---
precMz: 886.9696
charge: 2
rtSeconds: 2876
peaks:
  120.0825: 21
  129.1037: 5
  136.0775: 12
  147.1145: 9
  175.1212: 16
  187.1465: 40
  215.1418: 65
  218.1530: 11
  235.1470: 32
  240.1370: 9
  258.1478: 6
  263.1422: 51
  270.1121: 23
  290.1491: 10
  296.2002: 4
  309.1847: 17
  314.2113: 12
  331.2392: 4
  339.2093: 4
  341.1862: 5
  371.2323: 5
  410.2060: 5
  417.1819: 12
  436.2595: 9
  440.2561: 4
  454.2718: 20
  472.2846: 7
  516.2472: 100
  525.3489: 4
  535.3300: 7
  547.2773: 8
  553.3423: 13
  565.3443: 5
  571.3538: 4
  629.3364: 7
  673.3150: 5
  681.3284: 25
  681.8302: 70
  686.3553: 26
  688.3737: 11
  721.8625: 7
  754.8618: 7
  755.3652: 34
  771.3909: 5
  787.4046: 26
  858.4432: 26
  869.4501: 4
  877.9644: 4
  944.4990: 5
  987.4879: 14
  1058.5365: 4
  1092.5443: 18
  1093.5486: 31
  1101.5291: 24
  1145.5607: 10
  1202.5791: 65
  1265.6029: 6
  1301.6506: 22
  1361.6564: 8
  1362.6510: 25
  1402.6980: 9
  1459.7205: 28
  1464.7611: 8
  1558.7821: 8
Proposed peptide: TLVGTVTNEATGLPEDR, firm, 99%
Modified residues: none | Monoisotopic mass: 1771.8952 Da | Precursor error: +16.6 ppm | Matched intensity: 52% | Bond coverage: 14 of 16 | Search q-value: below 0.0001
Fragment annotation: 175.1212 = y1; 187.1465 = a2; 215.1418 = b2; 240.1370 = internal VGT-H2O; 258.1478 = internal VGT; 290.1491 = y2; 296.2002 = b3-H2O; 314.2113 = b3; 371.2323 = b4; 454.2718 = b5-H2O; 472.2846 = b5; 516.2472 = y4; 553.3423 = b6-H2O; 571.3538 = b6; 629.3364 = y5; 686.3553 = y6; 771.3909 = y15-NH3++; 787.4046 = y7; 858.4432 = y8; 877.9644 = precursor-H2O++; 987.4879 = y9; 1101.5291 = y10; 1202.5791 = y11; 1301.6506 = y12; 1402.6980 = y13; 1459.7205 = y14; 1558.7821 = y15

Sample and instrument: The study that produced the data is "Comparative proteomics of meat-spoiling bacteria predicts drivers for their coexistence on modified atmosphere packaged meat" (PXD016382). The proteins were cleaved with trypsin. Acquisition: HCD on Q Exactive HF-X.